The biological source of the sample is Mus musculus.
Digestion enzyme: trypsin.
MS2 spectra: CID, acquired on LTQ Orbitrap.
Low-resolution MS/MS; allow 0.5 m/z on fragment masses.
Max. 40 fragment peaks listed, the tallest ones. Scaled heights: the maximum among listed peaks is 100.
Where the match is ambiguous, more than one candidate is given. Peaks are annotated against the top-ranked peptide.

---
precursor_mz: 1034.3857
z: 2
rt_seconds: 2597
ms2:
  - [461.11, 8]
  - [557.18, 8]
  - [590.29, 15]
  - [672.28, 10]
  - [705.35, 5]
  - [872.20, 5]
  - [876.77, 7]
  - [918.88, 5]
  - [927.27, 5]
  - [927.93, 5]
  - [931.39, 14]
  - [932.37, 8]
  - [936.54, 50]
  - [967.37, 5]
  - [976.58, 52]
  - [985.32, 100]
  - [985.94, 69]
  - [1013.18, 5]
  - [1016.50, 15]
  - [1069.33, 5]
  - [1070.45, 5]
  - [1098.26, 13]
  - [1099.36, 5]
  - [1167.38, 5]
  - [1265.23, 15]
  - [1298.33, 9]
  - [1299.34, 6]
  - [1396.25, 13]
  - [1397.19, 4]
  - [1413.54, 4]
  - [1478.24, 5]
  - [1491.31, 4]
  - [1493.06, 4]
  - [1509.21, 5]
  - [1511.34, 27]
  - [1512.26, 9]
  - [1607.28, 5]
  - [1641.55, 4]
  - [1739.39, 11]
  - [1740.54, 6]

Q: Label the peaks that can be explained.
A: 461.11 [y4], 590.29 [y5], 705.35 [y6], 931.39 [y8], 1098.26 [y9], 1265.23 [y10], 1396.25 [y11], 1511.34 [y12], 1739.39 [y14], 557.18 [b5], 672.28 [b6], 1478.24 [b12], 1167.38 [y10-H3PO4], 1298.33 [y11-H3PO4], 1413.54 [y12-H3PO4], 1641.55 [y14-H3PO4], 872.20 [b8-H3PO4], 1509.21 [b13-H3PO4], 985.32 [parent-H3PO4++], 932.37 [y8 isotope], 1099.36 [y9 isotope], 1299.34 [y11-H3PO4 isotope], 1397.19 [y11 isotope], 1512.26 [y12 isotope], 1740.54 [y14 isotope]

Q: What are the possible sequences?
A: SLQDLDMS(ph)S(ph)PEDEGQTR [99%]

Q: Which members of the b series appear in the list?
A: b5, b6 and b12.

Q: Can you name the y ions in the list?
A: y4, y5, y6, y8, y9, y10, y11, y12 and y14.